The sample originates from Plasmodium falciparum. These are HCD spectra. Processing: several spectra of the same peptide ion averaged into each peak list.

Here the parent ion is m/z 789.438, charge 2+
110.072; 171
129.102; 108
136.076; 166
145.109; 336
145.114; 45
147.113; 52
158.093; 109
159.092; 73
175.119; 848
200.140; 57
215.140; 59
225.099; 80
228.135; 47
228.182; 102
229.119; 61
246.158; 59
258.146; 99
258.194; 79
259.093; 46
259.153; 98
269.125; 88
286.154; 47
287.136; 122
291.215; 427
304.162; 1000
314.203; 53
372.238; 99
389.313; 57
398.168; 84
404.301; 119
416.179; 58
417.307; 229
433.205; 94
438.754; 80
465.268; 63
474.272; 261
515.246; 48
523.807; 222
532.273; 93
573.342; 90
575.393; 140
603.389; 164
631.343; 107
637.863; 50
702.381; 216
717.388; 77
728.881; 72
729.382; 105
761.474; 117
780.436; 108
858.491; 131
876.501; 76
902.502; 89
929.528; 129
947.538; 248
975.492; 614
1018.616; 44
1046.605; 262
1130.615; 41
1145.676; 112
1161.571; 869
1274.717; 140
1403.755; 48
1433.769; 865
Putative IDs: {"[iTRAQ4plex]-K[iTRAQ4plex]WWSAVVEER": 0.99}
Elemental formula: C68[13C]6H112N18[15N]2O18 | Matched intensity: 69% | Backbone bonds with an ion: 8 of 9
Ions assigned: 145.109 cleaved tag | 158.093 y1-NH3+ | 159.092 imm(W) | 175.119 y1+ | 229.119 int VE | 258.146 int SAV | 259.093 int EE | 286.154 y2-H2O+ | 287.136 y2-NH3+ | 304.162 y2+ | 389.313 a1+ | 416.179 y3-NH3+ | 417.307 b1+ | 433.205 y3+ | 465.268 b5-H2O++ | 474.272 b5++ | 515.246 y4-NH3+ | 523.807 b6++ | 532.273 y4+ | 573.342 b7++ | 575.393 a2+ | 603.389 b2+ | 631.343 y5+ | 637.863 b8++ | 702.381 y6+ | 761.474 a3+ | 780.436 precursor-H2O++ | 858.491 b4-H2O+ | 876.501 b4+ | 929.528 b5-H2O+ | 947.538 b5+ | 975.492 y8+ | 1018.616 a6+ | 1046.605 b6+ | 1145.676 b7+ | 1161.571 y9+ | 1274.717 b8+ | 1403.755 b9+